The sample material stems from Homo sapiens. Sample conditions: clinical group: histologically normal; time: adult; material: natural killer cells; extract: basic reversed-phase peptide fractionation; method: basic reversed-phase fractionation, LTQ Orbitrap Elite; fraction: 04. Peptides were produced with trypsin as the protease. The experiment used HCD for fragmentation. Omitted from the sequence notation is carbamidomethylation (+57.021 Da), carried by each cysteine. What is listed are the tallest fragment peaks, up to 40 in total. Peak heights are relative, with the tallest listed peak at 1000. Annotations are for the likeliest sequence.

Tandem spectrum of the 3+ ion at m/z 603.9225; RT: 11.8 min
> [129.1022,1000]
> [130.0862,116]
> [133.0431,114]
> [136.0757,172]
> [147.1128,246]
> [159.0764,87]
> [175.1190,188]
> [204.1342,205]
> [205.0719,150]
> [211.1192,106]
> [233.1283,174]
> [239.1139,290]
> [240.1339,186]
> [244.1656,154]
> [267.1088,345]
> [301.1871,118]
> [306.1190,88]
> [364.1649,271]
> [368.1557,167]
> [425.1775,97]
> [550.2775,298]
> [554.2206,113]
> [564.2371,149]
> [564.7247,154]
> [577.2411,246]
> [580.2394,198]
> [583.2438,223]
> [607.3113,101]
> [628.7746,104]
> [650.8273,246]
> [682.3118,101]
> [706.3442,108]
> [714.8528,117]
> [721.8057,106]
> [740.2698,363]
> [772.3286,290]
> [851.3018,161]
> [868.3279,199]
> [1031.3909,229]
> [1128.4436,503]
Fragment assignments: y1 = 147.11; y2 = 204.13; y3 = 364.16; y5 = 580.24; y6 = 740.27; y7 = 868.33; y8 = 1031.39; y9 = 1128.44; y9++ = 564.72; y10++ = 628.77; y12++ = 721.81; b3 = 368.16; b4 = 425.18; b5 = 554.22; b6 = 682.31; y1-H2O = 129.10; y1-NH3 = 130.09; y7-NH3 = 851.30; imm. C(cam) = 133.04; imm. Y = 136.08
First choice: [+42.0106]-THSGEKPYQCSECGK (confident)
Precursor error: -0.1 ppm | From protein: Zinc finger protein 717 (ZNF717, Q9BY31) | Protein's organism: Homo sapiens | Measured neutral mass: 1808.746 Da